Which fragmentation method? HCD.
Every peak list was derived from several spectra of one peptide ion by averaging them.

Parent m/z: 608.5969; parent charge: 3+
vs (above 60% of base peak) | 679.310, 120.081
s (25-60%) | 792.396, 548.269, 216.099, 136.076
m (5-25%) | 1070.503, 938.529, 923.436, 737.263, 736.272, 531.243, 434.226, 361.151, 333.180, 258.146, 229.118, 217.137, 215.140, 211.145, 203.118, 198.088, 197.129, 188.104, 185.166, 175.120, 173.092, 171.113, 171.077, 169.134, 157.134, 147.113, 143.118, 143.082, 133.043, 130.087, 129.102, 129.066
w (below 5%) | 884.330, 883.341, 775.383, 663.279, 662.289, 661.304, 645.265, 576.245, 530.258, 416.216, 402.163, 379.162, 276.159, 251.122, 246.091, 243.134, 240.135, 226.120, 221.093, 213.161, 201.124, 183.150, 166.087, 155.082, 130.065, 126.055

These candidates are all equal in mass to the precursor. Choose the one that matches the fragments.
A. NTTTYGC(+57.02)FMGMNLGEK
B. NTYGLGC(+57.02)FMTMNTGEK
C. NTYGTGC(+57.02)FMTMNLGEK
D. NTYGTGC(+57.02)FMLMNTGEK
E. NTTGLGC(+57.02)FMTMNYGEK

D fits best.

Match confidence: confident
Assignments:
  120.081 F immonium
  129.102 y(1)-H2O
  130.087 y(1)-NH3
  133.043 C(cam) immonium
  136.076 Y immonium
  147.113 y(1)
  188.104 a(2)
  198.088 b(2)-H2O
  216.099 b(2)
  221.093 YG internal
  246.091 MN internal
  258.146 y(2)-H2O
  276.159 y(2)
  333.180 y(3)
  361.151 b(3)-H2O
  379.162 b(3)
  402.163 NTGE internal
  416.216 y(4)-H2O
  434.226 y(4)
  530.258 y(5)-H2O
  531.243 y(5)-NH3
  548.269 y(5)
  576.245 b(6)-H2O
  661.304 y(6)-H2O
  662.289 y(6)-NH3
  679.310 y(6)
  736.272 b(7)-H2O
  737.263 b(7)-NH3
  792.396 y(7)
  883.341 b(8)-H2O
  884.330 b(8)-NH3
  923.436 y(8)
  1070.503 y(9)